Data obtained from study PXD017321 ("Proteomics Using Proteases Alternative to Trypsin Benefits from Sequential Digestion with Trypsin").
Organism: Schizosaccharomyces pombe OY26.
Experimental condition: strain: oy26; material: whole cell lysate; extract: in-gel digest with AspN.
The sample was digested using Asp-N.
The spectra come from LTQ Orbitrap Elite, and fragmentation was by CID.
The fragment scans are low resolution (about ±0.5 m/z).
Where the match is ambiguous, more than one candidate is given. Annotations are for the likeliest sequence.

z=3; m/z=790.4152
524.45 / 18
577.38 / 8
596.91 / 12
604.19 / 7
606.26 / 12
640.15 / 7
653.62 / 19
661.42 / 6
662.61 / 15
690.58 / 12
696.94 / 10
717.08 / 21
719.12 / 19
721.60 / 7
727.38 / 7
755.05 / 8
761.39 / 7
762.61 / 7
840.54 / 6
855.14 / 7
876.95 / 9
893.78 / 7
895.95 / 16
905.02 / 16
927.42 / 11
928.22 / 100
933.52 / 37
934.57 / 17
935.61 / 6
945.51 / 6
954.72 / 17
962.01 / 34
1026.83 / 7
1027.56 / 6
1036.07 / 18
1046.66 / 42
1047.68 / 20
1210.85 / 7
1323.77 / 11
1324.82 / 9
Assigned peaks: 577.38 (y5) | 690.58 (y6) | 761.39 (y7) | 933.52 (y9) | 1046.66 (y10) | 855.14 (y16^2) | 661.42 (b6) | 1210.85 (b11) | 606.26 (b11^2) | 1323.77 (b12) | 662.61 (b12^2) | 719.12 (b13^2) | 840.54 (b16^2) | 1026.83 (y19-H2O^2) | 596.91 (b11-H2O^2) | 653.62 (b12-H2O^2) | 934.57 (y9+i) | 1047.68 (y10+i) | 1324.82 (b12+i)
Likeliest peptide: DALYVVHPNNSILN(deam)GALTESLK, probability 0.85 / something unlisted, probability 0.15
Modified residues: deamidation on N14 | Molecular formula: C105H169N27O35 | Monoisotopic mass: 2368.2274 Da | Backbone bonds with an ion: 7 of 21 | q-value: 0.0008 | Source protein: Sulfite reductase [NADPH] subunit beta (sir1, Q1K9C2) | Observed mass: 2368.224 Da | Order not fixed by the main ion series: D1-V6, H7-S11, N14-G15, T18-K22